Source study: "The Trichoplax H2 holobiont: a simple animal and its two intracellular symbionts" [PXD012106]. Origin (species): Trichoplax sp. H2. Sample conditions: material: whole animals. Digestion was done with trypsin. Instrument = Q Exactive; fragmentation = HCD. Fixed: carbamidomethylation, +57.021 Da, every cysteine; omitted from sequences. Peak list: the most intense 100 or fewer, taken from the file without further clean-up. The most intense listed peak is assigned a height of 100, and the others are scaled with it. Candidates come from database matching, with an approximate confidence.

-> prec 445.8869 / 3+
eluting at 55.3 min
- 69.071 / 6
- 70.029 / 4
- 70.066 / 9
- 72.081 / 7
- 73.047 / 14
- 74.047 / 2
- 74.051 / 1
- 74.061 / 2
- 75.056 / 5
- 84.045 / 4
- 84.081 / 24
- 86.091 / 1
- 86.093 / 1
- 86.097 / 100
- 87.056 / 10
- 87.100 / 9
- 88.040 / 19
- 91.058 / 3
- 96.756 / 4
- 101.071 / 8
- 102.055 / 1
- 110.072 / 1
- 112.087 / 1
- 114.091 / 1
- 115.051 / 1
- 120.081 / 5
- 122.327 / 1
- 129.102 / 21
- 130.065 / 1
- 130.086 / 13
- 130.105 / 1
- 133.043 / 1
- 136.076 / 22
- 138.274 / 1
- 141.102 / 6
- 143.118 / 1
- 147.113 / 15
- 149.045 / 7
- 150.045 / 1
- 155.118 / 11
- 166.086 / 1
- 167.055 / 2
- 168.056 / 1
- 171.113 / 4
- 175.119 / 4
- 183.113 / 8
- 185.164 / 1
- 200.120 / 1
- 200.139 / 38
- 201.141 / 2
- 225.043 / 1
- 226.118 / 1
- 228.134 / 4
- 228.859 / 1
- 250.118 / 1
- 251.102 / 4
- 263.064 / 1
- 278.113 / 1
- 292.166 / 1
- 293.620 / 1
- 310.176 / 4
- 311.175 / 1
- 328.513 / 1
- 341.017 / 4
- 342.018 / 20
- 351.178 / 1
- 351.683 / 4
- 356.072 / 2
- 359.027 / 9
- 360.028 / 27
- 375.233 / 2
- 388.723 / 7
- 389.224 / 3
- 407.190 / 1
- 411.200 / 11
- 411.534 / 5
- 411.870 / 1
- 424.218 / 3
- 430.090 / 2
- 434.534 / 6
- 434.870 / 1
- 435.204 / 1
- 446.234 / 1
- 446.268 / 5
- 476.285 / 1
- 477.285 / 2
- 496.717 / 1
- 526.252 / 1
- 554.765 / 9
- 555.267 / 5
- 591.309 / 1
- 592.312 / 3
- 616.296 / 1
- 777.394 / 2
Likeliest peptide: NIGCDRPVNYK, 0.99
Calculated monoisotopic mass: 1334.6401 Da | Backbone bonds with an ion: 7 of 10 | Protein: 15-oxoprostaglandin 13-reductase (TRIADDRAFT_19171, B3RL05) | Residues the ladder does not order: N1-I2, C4-D5, R6-P7
What each peak is: 70.066 is imm. P; 72.081 is imm. V; 74.061 is y1++; 84.081 is imm. K-NH3; 86.097 is imm. L/I; 87.056 is a1; 87.100 is imm. L/I 13C; 88.040 is imm. D; 112.087 is imm. R-NH3; 129.102 is y1-H2O; 130.086 is y1-NH3; 130.105 is y1-H2O 13C; 133.043 is imm. C(cam); 136.076 is imm. Y; 143.118 is int(IG-CO); 147.113 is y1; 171.113 is int(IG); 200.139 is a2; 201.141 is a2 13C; 228.134 is b2; 250.118 is int(NY-CO); 278.113 is int(NY); 292.166 is y2-H2O; 310.176 is y2; 388.723 is y6++; 389.224 is y6++ 13C; 407.190 is b7++; 424.218 is y3; 526.252 is y8++; 554.765 is y9++; 555.267 is y9++ 13C